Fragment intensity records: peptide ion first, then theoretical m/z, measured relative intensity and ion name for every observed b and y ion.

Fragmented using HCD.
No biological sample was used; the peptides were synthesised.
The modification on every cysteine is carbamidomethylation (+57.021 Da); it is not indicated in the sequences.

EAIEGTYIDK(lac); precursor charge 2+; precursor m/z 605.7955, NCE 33
768.38 / 1.00 y6+;
334.16 / 0.83 y2+;
897.42 / 0.82 y7+;
201.09 / 0.60 b2+;
447.24 / 0.41 y3+;
610.31 / 0.23 y4+;
1010.50 / 0.22 y8+;
314.17 / 0.11 b3+;
711.36 / 0.08 y5+

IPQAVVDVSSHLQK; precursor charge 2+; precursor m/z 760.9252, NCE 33
1012.54 / 1.00 y9+;
1182.65 / 0.93 y11+;
704.38 / 0.79 y13++;
913.47 / 0.60 y8+;
1111.61 / 0.58 y10+;
410.24 / 0.34 b4+;
798.45 / 0.34 y7+;
699.38 / 0.31 y6+;
1310.71 / 0.24 y12+;
211.14 / 0.23 b2+;
509.31 / 0.18 b5+;
525.31 / 0.17 y4+;
339.20 / 0.17 b3+;
147.11 / 0.16 y1+;
275.17 / 0.15 y2+;
612.35 / 0.14 y5+;
1133.59 / 0.13 b11+;
388.26 / 0.13 y3+;
1407.76 / 0.09 y13+;
567.30 / 0.09 b11++;
608.38 / 0.06 b6+;
687.87 / 0.06 b13++;
723.40 / 0.06 b7+;
655.86 / 0.04 y12++;
822.47 / 0.04 b8+;
623.84 / 0.04 b12++;
591.83 / 0.04 y11++;
457.24 / 0.03 y8++

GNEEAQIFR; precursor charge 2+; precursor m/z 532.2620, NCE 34
634.37 / 1.00 y5+;
763.41 / 0.68 y6+;
563.33 / 0.47 y4+;
892.45 / 0.46 y7+;
322.19 / 0.39 y2+;
172.07 / 0.38 b2+;
435.27 / 0.36 y3+;
175.12 / 0.30 y1+;
301.11 / 0.13 b3+;
430.16 / 0.01 b4+;
501.19 / 0.01 b5+;
317.69 / 0.01 y5++

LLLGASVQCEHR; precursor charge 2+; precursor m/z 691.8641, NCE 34
1043.47 / 1.00 y9+;
1156.55 / 0.67 y10+;
227.18 / 0.66 b2+;
915.41 / 0.58 y7+;
175.12 / 0.39 y1+;
729.31 / 0.36 y5+;
986.45 / 0.25 y8+;
578.78 / 0.24 y10++;
828.38 / 0.22 y6+;
312.18 / 0.21 y2+;
522.24 / 0.18 y9++;
601.25 / 0.17 y4+;
458.21 / 0.09 y7++;
1071.55 / 0.05 b10+;
493.73 / 0.04 y8++;
441.22 / 0.04 y3+;
635.32 / 0.03 y11++;
414.69 / 0.03 y6++;
1269.64 / 0.03 y11+;
397.28 / 0.03 b4+;
340.26 / 0.02 b3+;
468.32 / 0.02 b5+

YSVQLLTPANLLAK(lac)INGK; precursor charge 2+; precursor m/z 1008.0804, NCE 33
1210.72 / 1.00 y11+;
1311.76 / 0.47 y12+;
631.38 / 0.34 y5+;
702.41 / 0.30 y6+;
318.18 / 0.27 y3+;
1424.85 / 0.25 y13+;
251.10 / 0.23 b2+;
815.50 / 0.20 y7+;
431.26 / 0.15 y4+;
478.23 / 0.14 b4+;
591.31 / 0.11 b5+;
1042.63 / 0.11 y9+;
1537.93 / 0.10 y14+;
204.13 / 0.10 y2+;
1313.75 / 0.09 b12+;
147.11 / 0.04 y1+

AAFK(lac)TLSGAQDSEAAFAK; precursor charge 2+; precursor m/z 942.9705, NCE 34
1181.54 / 1.00 y12+;
1094.51 / 0.67 y11+;
1395.68 / 0.66 y14+;
1294.63 / 0.48 y13+;
147.11 / 0.46 y1+;
490.27 / 0.41 b4+;
218.15 / 0.35 y2+;
436.26 / 0.33 y4+;
507.29 / 0.25 y5+;
838.39 / 0.24 y8+;
966.45 / 0.20 y9+;
365.22 / 0.20 y3+;
1037.49 / 0.17 y10+;
636.34 / 0.17 y6+;
290.15 / 0.16 b3+;
723.37 / 0.13 y7+

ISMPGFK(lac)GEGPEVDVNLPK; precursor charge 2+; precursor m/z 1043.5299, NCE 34
244.17 / 1.00 y2+;
1253.64 / 0.50 y12+;
570.36 / 0.26 y5+;
147.11 / 0.24 y1+;
201.12 / 0.23 b2+;
1067.57 / 0.21 y10+;
471.29 / 0.18 y4+;
877.95 / 0.14 y16++;
1010.55 / 0.14 y9+;
1453.75 / 0.12 y13+;
685.39 / 0.10 y6+;
357.25 / 0.10 y3+;
1754.90 / 0.09 y16+;
1600.82 / 0.08 y14+;
1657.84 / 0.07 y15+

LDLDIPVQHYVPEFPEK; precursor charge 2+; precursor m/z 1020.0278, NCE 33
373.21 / 1.00 y3+;
457.23 / 0.98 b4+;
746.37 / 0.95 y6+;
229.12 / 0.85 b2+;
1469.74 / 0.56 y12+;
147.11 / 0.51 y1+;
520.28 / 0.41 y4+;
735.37 / 0.41 y12++;
1145.56 / 0.34 y9+;
1293.68 / 0.31 b11+;
342.20 / 0.27 b3+;
1008.50 / 0.27 y8+;
845.44 / 0.26 y7+;
1194.62 / 0.22 b10+;
791.92 / 0.15 y13++;
1031.55 / 0.14 b9+;
276.16 / 0.12 y2+

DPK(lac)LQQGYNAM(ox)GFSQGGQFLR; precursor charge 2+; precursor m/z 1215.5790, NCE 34
413.20 / 1.00 b3+;
175.12 / 0.42 y1+;
526.29 / 0.23 b4+;
1096.55 / 0.21 y10+;
892.46 / 0.19 y8+;
288.20 / 0.16 y2+;
677.37 / 0.14 y6+

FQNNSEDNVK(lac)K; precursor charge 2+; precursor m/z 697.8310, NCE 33
147.11 / 1.00 y1+;
1119.53 / 0.97 y9+;
276.13 / 0.59 b2+;
347.23 / 0.59 y2+;
675.37 / 0.38 y5+;
891.44 / 0.32 y7+;
446.30 / 0.30 y3+;
804.41 / 0.27 y6+;
560.34 / 0.26 y4+;
1005.48 / 0.24 y8+;
390.18 / 0.23 b3+

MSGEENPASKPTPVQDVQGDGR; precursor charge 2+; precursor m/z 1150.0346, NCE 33
1268.62 / 1.00 y12+;
1070.52 / 0.24 y10+;
232.14 / 0.13 y2+;
631.32 / 0.10 y6+;
874.40 / 0.07 y8+;
404.19 / 0.07 y4+;
532.25 / 0.05 y5+;
746.34 / 0.05 y7+;
1171.57 / 0.02 y11+;
175.12 / 0.02 y1+;
347.17 / 0.01 y3+;
634.82 / 0.01 y12++

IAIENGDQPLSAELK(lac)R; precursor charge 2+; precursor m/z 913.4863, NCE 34
985.57 / 1.00 y8+;
775.43 / 0.26 y6+;
185.13 / 0.25 b2+;
1113.63 / 0.22 y9+;
1285.67 / 0.22 y11+;
175.12 / 0.22 y1+;
1399.72 / 0.21 y12+;
1528.76 / 0.14 y13+;
488.32 / 0.11 y3+;
1228.65 / 0.10 y10+;
688.40 / 0.10 y5+;
617.36 / 0.08 y4+;
888.51 / 0.07 y7+;
375.24 / 0.06 y2+;
298.21 / 0.05 b3+;
427.26 / 0.04 b4+;
493.29 / 0.02 y8++